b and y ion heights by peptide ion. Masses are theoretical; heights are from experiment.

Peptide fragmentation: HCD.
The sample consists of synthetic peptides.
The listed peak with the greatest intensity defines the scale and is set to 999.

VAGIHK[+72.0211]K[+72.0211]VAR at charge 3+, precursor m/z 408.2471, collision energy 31
171.113 214 b2
175.119 427 y1
228.134 10 b3
246.156 112 y2
273.174 1 y4(2+)
339.700 1 b6(2+)
341.218 3 b4
345.224 77 y3
373.232 5 y5(2+)
439.758 3 b7(2+)
441.761 635 y6(2+)
478.277 10 b5
489.293 2 b8(2+)
498.303 73 y7(2+)
526.814 618 y8(2+)
545.341 177 y4
562.333 999 y9(2+)
678.393 10 b6
745.457 271 y5
878.509 37 b7
882.516 156 y6
995.600 3 y7
1052.621 2 y8

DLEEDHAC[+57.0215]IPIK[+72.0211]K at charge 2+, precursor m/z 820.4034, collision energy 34
147.113 235 y1
229.118 185 b2
347.229 999 y2
358.161 71 b3
460.313 83 y3
487.203 27 b4
557.366 831 y4
602.230 41 b5
670.450 83 y5
739.289 232 b6
810.326 332 b7

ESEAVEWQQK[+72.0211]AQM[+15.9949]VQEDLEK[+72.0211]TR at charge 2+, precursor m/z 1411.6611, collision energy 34
175.119 448 y1
217.082 172 b2
276.167 351 y2
346.124 189 b3
417.162 356 b4
476.283 679 y3
516.230 270 b5
605.325 686 y4
718.409 819 y5
831.352 164 b7
833.436 555 y6
962.479 511 y7
1090.537 999 y8
1189.606 625 y9
1336.641 330 y10
1464.700 281 y11
1535.737 428 y12

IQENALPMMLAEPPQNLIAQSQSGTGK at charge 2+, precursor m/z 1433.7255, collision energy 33
242.150 113 b2
449.235 143 y5
556.273 449 b5
664.326 159 y7
792.385 182 y8
863.422 388 y9
976.506 157 y10
1525.797 999 y15
1654.839 152 y16

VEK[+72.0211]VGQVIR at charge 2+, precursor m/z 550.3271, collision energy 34
175.119 170 y1
229.118 148 b2
288.203 70 y2
387.271 78 y3
429.234 364 b3
436.272 69 y7(2+)
500.793 13 y8(2+)
515.330 68 y4
528.303 9 b4
572.352 999 y5
671.420 858 y6
713.383 9 b6
812.451 14 b7
871.536 663 y7
1000.579 138 y8

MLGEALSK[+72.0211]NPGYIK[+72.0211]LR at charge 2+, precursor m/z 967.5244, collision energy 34
175.119 159 y1
245.132 149 b2
288.203 49 y2
302.153 90 b3
431.196 63 b4
488.319 133 y3
502.233 64 b5
601.403 97 y4
615.317 35 b6
764.466 59 y5
821.488 75 y6
918.541 999 y7
1032.584 509 y8
1232.700 254 y9
1319.732 572 y10
1432.816 229 y11
1503.853 147 y12
1689.917 62 y14

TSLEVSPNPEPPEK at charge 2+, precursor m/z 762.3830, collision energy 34
147.113 63 y1
189.087 117 b2
276.155 27 y2
302.171 112 b3
373.208 92 y3
431.214 148 b4
454.230 51 y8(2+)
470.261 999 y4
497.746 24 y9(2+)
599.304 28 y5
696.356 242 y6
810.399 73 y7
907.452 446 y8
994.484 523 y9
1093.552 256 y10
1222.595 114 y11
1335.679 50 y12

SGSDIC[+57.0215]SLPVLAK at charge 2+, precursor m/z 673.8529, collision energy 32
145.061 382 b2
147.113 405 y1
218.150 400 y2
232.093 251 b3
331.234 369 y3
347.120 999 b4
430.302 45 y4
444.255 70 y8(2+)
460.204 322 b5
500.797 7 y9(2+)
527.355 961 y5
640.439 185 y6
707.266 35 b7
727.471 377 y7
887.502 804 y8
917.403 21 b9
1000.586 89 y9
1016.472 78 b10
1115.613 144 y10
1129.556 9 b11
1202.645 23 y11

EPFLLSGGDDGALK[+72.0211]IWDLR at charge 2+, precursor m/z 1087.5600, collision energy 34
175.119 186 y1
227.103 73 b2
288.203 999 y2
374.171 154 b3
403.230 120 y3
487.255 152 b4
589.309 228 y4
600.339 49 b5
702.393 217 y5
902.509 185 y6
1015.594 115 y7
1086.631 57 y8
1088.490 552 b11
1143.652 434 y9
1159.527 12 b12
1258.679 232 y10
1373.706 77 y11
1430.727 148 y12
1487.749 428 y13
1574.781 707 y14
1687.865 257 y15
1800.949 52 y16
1948.017 21 y17